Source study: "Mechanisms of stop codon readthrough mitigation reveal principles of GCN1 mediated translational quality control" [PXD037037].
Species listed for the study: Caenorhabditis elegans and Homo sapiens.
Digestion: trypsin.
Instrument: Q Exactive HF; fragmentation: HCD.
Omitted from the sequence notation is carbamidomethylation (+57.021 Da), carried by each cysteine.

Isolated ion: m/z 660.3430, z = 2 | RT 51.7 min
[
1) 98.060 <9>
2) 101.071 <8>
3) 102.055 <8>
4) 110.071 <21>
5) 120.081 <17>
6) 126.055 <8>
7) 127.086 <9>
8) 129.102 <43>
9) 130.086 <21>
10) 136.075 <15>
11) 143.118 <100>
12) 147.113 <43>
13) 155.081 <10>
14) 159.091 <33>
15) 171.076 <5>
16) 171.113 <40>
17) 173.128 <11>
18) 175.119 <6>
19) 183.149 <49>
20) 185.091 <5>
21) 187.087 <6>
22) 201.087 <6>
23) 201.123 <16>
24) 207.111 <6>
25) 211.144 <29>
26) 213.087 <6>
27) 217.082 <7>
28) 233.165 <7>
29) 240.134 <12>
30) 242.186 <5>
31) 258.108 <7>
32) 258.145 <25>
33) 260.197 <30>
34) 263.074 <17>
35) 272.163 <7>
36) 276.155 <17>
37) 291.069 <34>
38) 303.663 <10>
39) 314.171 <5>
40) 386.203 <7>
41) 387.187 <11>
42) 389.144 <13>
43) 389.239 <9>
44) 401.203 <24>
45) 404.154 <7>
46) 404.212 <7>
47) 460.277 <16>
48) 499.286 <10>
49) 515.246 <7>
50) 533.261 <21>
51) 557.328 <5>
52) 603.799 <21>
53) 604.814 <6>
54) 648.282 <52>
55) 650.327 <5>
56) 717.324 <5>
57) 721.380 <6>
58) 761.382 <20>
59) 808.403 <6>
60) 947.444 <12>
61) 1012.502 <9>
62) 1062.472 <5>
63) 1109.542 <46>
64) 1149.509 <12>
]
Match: LPPGFSASSTVEK, almost certain, 99%
Formula: C59H94N14O20 | Theoretical neutral mass: 1318.6769 Da | Precursor error: -4.1 ppm | Backbone bonds with an ion: 8 of 12 | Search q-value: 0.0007 | Neutral mass: 1318.671 Da
Labelled peaks: 183.149 = a2+ | 1109.542 = y11+ | 147.113 = y1+ | 129.102 = y1-H2O+ | 211.144 = b2+ | 258.145 = y2-H2O+ | 130.086 = y1-NH3+ | 603.799 = y12++ | 120.081 = imm F | 276.155 = y2+ | 1012.502 = y10+ | 102.055 = imm E | 808.403 = y8+ | 721.380 = y7+ | 650.327 = y6+